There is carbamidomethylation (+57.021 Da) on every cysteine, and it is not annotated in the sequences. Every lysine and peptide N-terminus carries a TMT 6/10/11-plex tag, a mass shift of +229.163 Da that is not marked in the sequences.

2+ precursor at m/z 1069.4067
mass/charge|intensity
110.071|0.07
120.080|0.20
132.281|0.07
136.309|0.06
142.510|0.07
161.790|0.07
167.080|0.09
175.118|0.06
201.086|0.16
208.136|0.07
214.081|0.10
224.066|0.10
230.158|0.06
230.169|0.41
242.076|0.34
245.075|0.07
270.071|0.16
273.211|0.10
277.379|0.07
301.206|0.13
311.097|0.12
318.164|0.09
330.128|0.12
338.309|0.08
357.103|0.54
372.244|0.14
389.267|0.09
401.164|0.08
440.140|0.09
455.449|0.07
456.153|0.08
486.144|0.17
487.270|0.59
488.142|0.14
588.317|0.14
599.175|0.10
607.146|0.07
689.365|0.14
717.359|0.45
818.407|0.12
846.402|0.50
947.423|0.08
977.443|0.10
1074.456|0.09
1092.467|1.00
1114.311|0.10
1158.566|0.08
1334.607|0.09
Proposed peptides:
1) AADTEEMDIEMDS[Phospho]GDEA [high, 99%]
Formula: C78[13C]4H130N18[15N]O41PS2
Theoretical neutral mass: 2136.7955 Da
Error: +1.6 ppm
Bonds covered: 8 of 16
Organism: Homo sapiens
Neutral mass: 2136.799 Da
Explained peaks: 301.206 is b1, 372.244 is b2, 487.270 is b3, 588.317 is b4, 717.359 is b5, 846.402 is b6, 977.443 is b7, 1092.467 is b8, 201.086 is y2-H2O, 1074.456 is b8-H2O, 273.211 is a1, 689.365 is a5, 818.407 is a6, 245.075 is internal-DE, 230.169 is whole tag

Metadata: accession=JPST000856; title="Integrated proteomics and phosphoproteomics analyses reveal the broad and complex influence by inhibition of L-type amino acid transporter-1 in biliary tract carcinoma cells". The sample comes from Homo sapiens. The sample: strain: KKU-213; material: biliary tract cancer cells; extract: whole proteome. Digestion: trypsin. Instrument used: Q Exactive.